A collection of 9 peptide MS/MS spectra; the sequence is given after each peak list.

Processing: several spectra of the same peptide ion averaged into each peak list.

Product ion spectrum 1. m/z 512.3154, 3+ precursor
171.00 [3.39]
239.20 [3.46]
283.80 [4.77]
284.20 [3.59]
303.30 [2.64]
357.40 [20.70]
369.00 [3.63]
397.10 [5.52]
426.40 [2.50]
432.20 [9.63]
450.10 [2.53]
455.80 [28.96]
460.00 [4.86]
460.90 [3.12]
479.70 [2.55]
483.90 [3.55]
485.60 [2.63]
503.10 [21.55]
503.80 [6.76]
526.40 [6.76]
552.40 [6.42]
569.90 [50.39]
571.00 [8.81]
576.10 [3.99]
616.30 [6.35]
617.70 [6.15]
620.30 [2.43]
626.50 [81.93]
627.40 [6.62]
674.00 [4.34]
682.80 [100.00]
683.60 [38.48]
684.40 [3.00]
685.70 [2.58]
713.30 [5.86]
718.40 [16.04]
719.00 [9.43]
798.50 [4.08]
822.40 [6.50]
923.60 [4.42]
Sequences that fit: {"VAILSKPLPLAEQR": "99%"}
Monoisotopic mass: 1533.9243 Da
Peak identities:
171.00 [3.39] [b2]
239.20 [3.46] [none]
283.80 [4.77] [none]
284.20 [3.59] [b3]
303.30 [2.64] [none]
357.40 [20.70] [y6^2]
369.00 [3.63] [none]
397.10 [5.52] [b4]
426.40 [2.50] [none]
432.20 [9.63] [y3]
450.10 [2.53] [none]
455.80 [28.96] [y12^3]
460.00 [4.86] [none]
460.90 [3.12] [none]
479.70 [2.55] [none]
483.90 [3.55] [none]
485.60 [2.63] [none]
503.10 [21.55] [y4]
503.80 [6.76] [none]
526.40 [6.76] [y9^2]
552.40 [6.42] [b11^2]
569.90 [50.39] [y10^2]
571.00 [8.81] [none]
576.10 [3.99] [none]
616.30 [6.35] [y5]
617.70 [6.15] [none]
620.30 [2.43] [none]
626.50 [81.93] [y11^2]
627.40 [6.62] [none]
674.00 [4.34] [none]
682.80 [100.00] [y12^2]
683.60 [38.48] [none]
684.40 [3.00] [none]
685.70 [2.58] [none]
713.30 [5.86] [y6]
718.40 [16.04] [y13^2]
719.00 [9.43] [none]
798.50 [4.08] [none]
822.40 [6.50] [b8]
923.60 [4.42] [y8]

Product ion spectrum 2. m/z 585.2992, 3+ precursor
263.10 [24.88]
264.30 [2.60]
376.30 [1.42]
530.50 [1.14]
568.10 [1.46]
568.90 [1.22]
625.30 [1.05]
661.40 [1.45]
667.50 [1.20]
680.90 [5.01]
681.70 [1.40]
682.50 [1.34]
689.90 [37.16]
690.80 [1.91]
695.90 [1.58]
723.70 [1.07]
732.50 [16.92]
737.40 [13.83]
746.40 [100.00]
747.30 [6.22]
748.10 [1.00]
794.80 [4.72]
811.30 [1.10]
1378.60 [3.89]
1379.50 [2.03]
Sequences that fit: {"TGPEAILELEHMGLPF": "90%"}
Monoisotopic mass: 1752.8757 Da
Peak identities:
263.10 [24.88] [y2]
264.30 [2.60] [none]
376.30 [1.42] [none]
530.50 [1.14] [none]
568.10 [1.46] [none]
568.90 [1.22] [none]
625.30 [1.05] [none]
661.40 [1.45] [none]
667.50 [1.20] [none]
680.90 [5.01] [b13-H2O^2]
681.70 [1.40] [none]
682.50 [1.34] [none]
689.90 [37.16] [b13^2]
690.80 [1.91] [none]
695.90 [1.58] [none]
723.70 [1.07] [none]
732.50 [16.92] [none]
737.40 [13.83] [b14-H2O^2]
746.40 [100.00] [b14^2]
747.30 [6.22] [none]
748.10 [1.00] [none]
794.80 [4.72] [b15^2]
811.30 [1.10] [b8]
1378.60 [3.89] [b13]
1379.50 [2.03] [b13 iso1]

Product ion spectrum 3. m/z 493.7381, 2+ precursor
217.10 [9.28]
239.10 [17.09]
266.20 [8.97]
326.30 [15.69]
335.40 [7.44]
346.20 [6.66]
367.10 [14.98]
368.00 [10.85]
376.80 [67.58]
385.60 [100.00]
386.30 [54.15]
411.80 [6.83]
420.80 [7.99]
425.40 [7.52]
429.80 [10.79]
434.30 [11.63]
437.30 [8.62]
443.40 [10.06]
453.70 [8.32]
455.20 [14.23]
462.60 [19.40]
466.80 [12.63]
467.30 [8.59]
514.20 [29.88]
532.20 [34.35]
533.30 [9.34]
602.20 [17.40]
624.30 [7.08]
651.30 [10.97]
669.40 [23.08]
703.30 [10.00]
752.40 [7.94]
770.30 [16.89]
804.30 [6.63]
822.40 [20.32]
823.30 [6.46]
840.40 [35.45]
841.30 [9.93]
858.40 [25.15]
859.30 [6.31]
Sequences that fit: {"TDTHFTHK": "99%"}
Monoisotopic mass: 985.4617 Da
Peak identities:
217.10 [9.28] [b2]
239.10 [17.09] [none]
266.20 [8.97] [y2-H2O]
326.30 [15.69] [none]
335.40 [7.44] [y5^2]
346.20 [6.66] [none]
367.10 [14.98] [none]
368.00 [10.85] [none]
376.80 [67.58] [y6-H2O^2]
385.60 [100.00] [none]
386.30 [54.15] [none]
411.80 [6.83] [none]
420.80 [7.99] [b7^2]
425.40 [7.52] [none]
429.80 [10.79] [none]
434.30 [11.63] [none]
437.30 [8.62] [b4-H2O]
443.40 [10.06] [y7^2]
453.70 [8.32] [none]
455.20 [14.23] [b4]
462.60 [19.40] [none]
466.80 [12.63] [none]
467.30 [8.59] [none]
514.20 [29.88] [y4-H2O]
532.20 [34.35] [y4]
533.30 [9.34] [y4 iso1]
602.20 [17.40] [b5]
624.30 [7.08] [none]
651.30 [10.97] [y5-H2O]
669.40 [23.08] [y5]
703.30 [10.00] [b6]
752.40 [7.94] [y6-H2O]
770.30 [16.89] [y6]
804.30 [6.63] [none]
822.40 [20.32] [b7-H2O]
823.30 [6.46] [b7-H2O iso1]
840.40 [35.45] [b7]
841.30 [9.93] [b7 iso1]
858.40 [25.15] [none]
859.30 [6.31] [none]

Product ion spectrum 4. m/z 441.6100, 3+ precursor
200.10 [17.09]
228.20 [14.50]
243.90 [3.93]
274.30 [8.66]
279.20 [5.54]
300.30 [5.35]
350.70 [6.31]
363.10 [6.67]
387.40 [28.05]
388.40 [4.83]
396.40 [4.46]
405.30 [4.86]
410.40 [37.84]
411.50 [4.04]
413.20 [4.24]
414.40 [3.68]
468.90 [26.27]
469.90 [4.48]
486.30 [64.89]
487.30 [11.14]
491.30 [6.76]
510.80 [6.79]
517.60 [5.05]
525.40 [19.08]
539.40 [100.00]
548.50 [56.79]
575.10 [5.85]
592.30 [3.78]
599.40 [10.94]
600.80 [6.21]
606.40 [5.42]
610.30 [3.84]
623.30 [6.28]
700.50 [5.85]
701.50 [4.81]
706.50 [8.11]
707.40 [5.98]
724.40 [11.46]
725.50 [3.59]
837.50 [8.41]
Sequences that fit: {"NIGPAGLTIVIVR": "99%"}
Monoisotopic mass: 1321.8082 Da
Peak identities:
200.10 [17.09] [a2]
228.20 [14.50] [b2]
243.90 [3.93] [none]
274.30 [8.66] [y2]
279.20 [5.54] [none]
300.30 [5.35] [y5^2]
350.70 [6.31] [y6^2]
363.10 [6.67] [none]
387.40 [28.05] [y3]
388.40 [4.83] [y3 iso1]
396.40 [4.46] [none]
405.30 [4.86] [none]
410.40 [37.84] [b9-H2O^2]
411.50 [4.04] [none]
413.20 [4.24] [none]
414.40 [3.68] [none]
468.90 [26.27] [b10^2]
469.90 [4.48] [none]
486.30 [64.89] [y4]
487.30 [11.14] [y4 iso1]
491.30 [6.76] [none]
510.80 [6.79] [none]
517.60 [5.05] [none]
525.40 [19.08] [b11^2]
539.40 [100.00] [y11-H2O^2]
548.50 [56.79] [y11^2]
575.10 [5.85] [b12^2]
592.30 [3.78] [none]
599.40 [10.94] [y5]
600.80 [6.21] [none]
606.40 [5.42] [none]
610.30 [3.84] [none]
623.30 [6.28] [b7]
700.50 [5.85] [y6]
701.50 [4.81] [none]
706.50 [8.11] [b8-H2O]
707.40 [5.98] [none]
724.40 [11.46] [b8]
725.50 [3.59] [b8 iso1]
837.50 [8.41] [b9]

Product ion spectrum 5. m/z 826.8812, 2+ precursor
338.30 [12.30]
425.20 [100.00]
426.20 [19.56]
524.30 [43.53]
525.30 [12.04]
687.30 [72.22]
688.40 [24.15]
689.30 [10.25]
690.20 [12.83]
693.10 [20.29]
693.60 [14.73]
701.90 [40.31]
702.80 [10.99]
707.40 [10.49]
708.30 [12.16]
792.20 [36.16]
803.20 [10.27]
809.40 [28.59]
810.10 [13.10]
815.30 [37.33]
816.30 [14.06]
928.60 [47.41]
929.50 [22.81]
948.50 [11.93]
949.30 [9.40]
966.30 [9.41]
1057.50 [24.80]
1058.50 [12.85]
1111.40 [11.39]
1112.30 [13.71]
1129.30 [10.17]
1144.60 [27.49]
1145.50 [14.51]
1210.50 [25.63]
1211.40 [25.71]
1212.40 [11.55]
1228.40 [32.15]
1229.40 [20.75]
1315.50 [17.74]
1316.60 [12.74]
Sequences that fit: {"SYSGNSELQYVSYR": "99%"}
Monoisotopic mass: 1651.7478 Da
Peak identities:
338.30 [12.30] [y2 or b3]
425.20 [100.00] [y3]
426.20 [19.56] [y3 iso1]
524.30 [43.53] [y4]
525.30 [12.04] [y4 iso1]
687.30 [72.22] [y5]
688.40 [24.15] [y5 iso1]
689.30 [10.25] [none]
690.20 [12.83] [none]
693.10 [20.29] [none]
693.60 [14.73] [none]
701.90 [40.31] [y12^2]
702.80 [10.99] [none]
707.40 [10.49] [none]
708.30 [12.16] [b7-NH3]
792.20 [36.16] [none]
803.20 [10.27] [none]
809.40 [28.59] [none]
810.10 [13.10] [none]
815.30 [37.33] [y6]
816.30 [14.06] [y6 iso1]
928.60 [47.41] [y7]
929.50 [22.81] [y7 iso1]
948.50 [11.93] [b9-H2O]
949.30 [9.40] [none]
966.30 [9.41] [b9]
1057.50 [24.80] [y8]
1058.50 [12.85] [y8 iso1]
1111.40 [11.39] [b10-H2O]
1112.30 [13.71] [b10-NH3]
1129.30 [10.17] [b10]
1144.60 [27.49] [y9]
1145.50 [14.51] [y9 iso1]
1210.50 [25.63] [b11-H2O]
1211.40 [25.71] [b11-NH3]
1212.40 [11.55] [b11-NH3 iso1]
1228.40 [32.15] [b11]
1229.40 [20.75] [b11 iso1]
1315.50 [17.74] [y11 or b12]
1316.60 [12.74] [none]

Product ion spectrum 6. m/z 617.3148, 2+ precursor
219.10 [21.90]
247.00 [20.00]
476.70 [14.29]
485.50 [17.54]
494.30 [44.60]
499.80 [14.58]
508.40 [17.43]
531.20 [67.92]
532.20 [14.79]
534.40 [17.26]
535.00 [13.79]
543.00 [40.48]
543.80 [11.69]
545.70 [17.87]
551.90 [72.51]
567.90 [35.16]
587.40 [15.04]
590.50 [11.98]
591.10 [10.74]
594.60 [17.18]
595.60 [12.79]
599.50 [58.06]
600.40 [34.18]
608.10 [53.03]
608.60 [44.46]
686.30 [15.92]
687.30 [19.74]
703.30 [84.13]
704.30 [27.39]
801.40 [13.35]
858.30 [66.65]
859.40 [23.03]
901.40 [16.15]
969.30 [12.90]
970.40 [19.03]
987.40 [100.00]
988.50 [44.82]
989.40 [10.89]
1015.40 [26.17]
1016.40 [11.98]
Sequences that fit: {"VFEGNRPTNSI": "99%"}
Monoisotopic mass: 1232.6149 Da
Peak identities:
219.10 [21.90] [y2 or a2]
247.00 [20.00] [b2]
476.70 [14.29] [none]
485.50 [17.54] [none]
494.30 [44.60] [y9^2]
499.80 [14.58] [none]
508.40 [17.43] [b9^2]
531.20 [67.92] [y5]
532.20 [14.79] [y5 iso1]
534.40 [17.26] [none]
535.00 [13.79] [none]
543.00 [40.48] [none]
543.80 [11.69] [none]
545.70 [17.87] [none]
551.90 [72.51] [b10^2]
567.90 [35.16] [y10^2]
587.40 [15.04] [none]
590.50 [11.98] [none]
591.10 [10.74] [none]
594.60 [17.18] [none]
595.60 [12.79] [none]
599.50 [58.06] [none]
600.40 [34.18] [none]
608.10 [53.03] [precursor-H2O^2]
608.60 [44.46] [none]
686.30 [15.92] [b6-NH3]
687.30 [19.74] [y6]
703.30 [84.13] [b6]
704.30 [27.39] [b6 iso1]
801.40 [13.35] [y7]
858.30 [66.65] [y8]
859.40 [23.03] [y8 iso1]
901.40 [16.15] [b8]
969.30 [12.90] [none]
970.40 [19.03] [y9-NH3]
987.40 [100.00] [y9]
988.50 [44.82] [y9 iso1]
989.40 [10.89] [none]
1015.40 [26.17] [b9]
1016.40 [11.98] [b9 iso1]

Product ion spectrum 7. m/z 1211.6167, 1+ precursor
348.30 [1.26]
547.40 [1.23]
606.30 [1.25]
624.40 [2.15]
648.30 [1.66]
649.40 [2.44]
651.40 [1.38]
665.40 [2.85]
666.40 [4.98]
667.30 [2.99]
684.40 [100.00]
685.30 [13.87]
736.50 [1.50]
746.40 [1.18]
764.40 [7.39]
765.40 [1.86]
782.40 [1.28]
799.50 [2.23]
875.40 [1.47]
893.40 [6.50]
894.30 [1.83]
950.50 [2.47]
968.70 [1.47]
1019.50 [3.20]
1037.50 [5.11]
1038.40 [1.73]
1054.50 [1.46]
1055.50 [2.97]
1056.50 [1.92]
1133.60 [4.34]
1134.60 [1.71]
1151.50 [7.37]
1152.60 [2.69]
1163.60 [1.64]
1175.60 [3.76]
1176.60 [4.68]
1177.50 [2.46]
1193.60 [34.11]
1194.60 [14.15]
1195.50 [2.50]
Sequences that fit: {"WILDHVEGSR": "99%"}
Monoisotopic mass: 1210.6095 Da
Peak identities:
348.30 [1.26] [none]
547.40 [1.23] [none]
606.30 [1.25] [none]
624.40 [2.15] [none]
648.30 [1.66] [none]
649.40 [2.44] [none]
651.40 [1.38] [none]
665.40 [2.85] [b5]
666.40 [4.98] [none]
667.30 [2.99] [none]
684.40 [100.00] [y6]
685.30 [13.87] [y6 iso1]
736.50 [1.50] [none]
746.40 [1.18] [none]
764.40 [7.39] [b6]
765.40 [1.86] [b6 iso1]
782.40 [1.28] [none]
799.50 [2.23] [none]
875.40 [1.47] [none]
893.40 [6.50] [none]
894.30 [1.83] [none]
950.50 [2.47] [b8]
968.70 [1.47] [none]
1019.50 [3.20] [b9-H2O]
1037.50 [5.11] [b9]
1038.40 [1.73] [b9 iso1]
1054.50 [1.46] [none]
1055.50 [2.97] [none]
1056.50 [1.92] [none]
1133.60 [4.34] [none]
1134.60 [1.71] [none]
1151.50 [7.37] [none]
1152.60 [2.69] [none]
1163.60 [1.64] [none]
1175.60 [3.76] [none]
1176.60 [4.68] [none]
1177.50 [2.46] [none]
1193.60 [34.11] [precursor-H2O]
1194.60 [14.15] [none]
1195.50 [2.50] [none]

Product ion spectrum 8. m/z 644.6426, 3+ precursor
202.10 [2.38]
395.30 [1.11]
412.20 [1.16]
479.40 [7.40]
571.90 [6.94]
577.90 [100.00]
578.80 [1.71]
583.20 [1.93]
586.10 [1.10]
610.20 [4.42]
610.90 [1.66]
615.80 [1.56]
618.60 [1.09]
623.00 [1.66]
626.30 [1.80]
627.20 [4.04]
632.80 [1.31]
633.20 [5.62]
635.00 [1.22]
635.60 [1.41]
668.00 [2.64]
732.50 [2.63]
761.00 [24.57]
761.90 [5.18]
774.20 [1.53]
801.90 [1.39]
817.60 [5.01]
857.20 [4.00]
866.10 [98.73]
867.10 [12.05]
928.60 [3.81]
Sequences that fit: {"SNPLGEDFDYRKEFSK": "90%"}
Monoisotopic mass: 1930.9061 Da
Peak identities:
202.10 [2.38] [b2]
395.30 [1.11] [none]
412.20 [1.16] [none]
479.40 [7.40] [none]
571.90 [6.94] [none]
577.90 [100.00] [y14^3]
578.80 [1.71] [none]
583.20 [1.93] [none]
586.10 [1.10] [none]
610.20 [4.42] [none]
610.90 [1.66] [none]
615.80 [1.56] [none]
618.60 [1.09] [none]
623.00 [1.66] [none]
626.30 [1.80] [none]
627.20 [4.04] [none]
632.80 [1.31] [none]
633.20 [5.62] [none]
635.00 [1.22] [none]
635.60 [1.41] [none]
668.00 [2.64] [y10^2]
732.50 [2.63] [y11^2]
761.00 [24.57] [y12^2]
761.90 [5.18] [none]
774.20 [1.53] [none]
801.90 [1.39] [none]
817.60 [5.01] [y13^2]
857.20 [4.00] [none]
866.10 [98.73] [y14^2]
867.10 [12.05] [none]
928.60 [3.81] [none]

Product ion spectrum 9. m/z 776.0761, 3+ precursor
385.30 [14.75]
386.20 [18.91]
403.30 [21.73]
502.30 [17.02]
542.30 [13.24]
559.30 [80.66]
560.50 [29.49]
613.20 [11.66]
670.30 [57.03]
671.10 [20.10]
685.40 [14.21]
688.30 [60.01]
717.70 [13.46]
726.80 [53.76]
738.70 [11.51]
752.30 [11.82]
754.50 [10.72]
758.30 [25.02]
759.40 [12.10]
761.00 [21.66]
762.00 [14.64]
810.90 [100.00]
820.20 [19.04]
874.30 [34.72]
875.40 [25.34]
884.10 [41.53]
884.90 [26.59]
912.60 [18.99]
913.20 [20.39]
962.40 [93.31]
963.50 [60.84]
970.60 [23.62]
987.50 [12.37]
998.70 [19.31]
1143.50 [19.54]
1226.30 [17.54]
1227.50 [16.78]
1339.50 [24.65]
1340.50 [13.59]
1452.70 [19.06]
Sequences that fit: {"TDLGPASQEVDLIISVEGVQQK": "90%"}
Monoisotopic mass: 2325.2064 Da
Peak identities:
385.30 [14.75] [none]
386.20 [18.91] [y3-NH3]
403.30 [21.73] [y3]
502.30 [17.02] [y4]
542.30 [13.24] [y5-NH3]
559.30 [80.66] [y5]
560.50 [29.49] [none]
613.20 [11.66] [none]
670.30 [57.03] [b13^2]
671.10 [20.10] [none]
685.40 [14.21] [none]
688.30 [60.01] [y6]
717.70 [13.46] [none]
726.80 [53.76] [b14^2]
738.70 [11.51] [none]
752.30 [11.82] [b8-H2O]
754.50 [10.72] [none]
758.30 [25.02] [none]
759.40 [12.10] [none]
761.00 [21.66] [none]
762.00 [14.64] [none]
810.90 [100.00] [b16-H2O^2]
820.20 [19.04] [b16^2]
874.30 [34.72] [y8]
875.40 [25.34] [none]
884.10 [41.53] [b17^2]
884.90 [26.59] [none]
912.60 [18.99] [none]
913.20 [20.39] [b18^2 or y17-H2O^2]
962.40 [93.31] [b19^2]
963.50 [60.84] [none]
970.60 [23.62] [y18^2]
987.50 [12.37] [y9]
998.70 [19.31] [none]
1143.50 [19.54] [none]
1226.30 [17.54] [none]
1227.50 [16.78] [none]
1339.50 [24.65] [b13]
1340.50 [13.59] [b13 iso1]
1452.70 [19.06] [b14]

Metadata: Taxonomy: Escherichia coli. These are CID spectra. Fragments were measured at unit resolution, so match them within 0.5 m/z.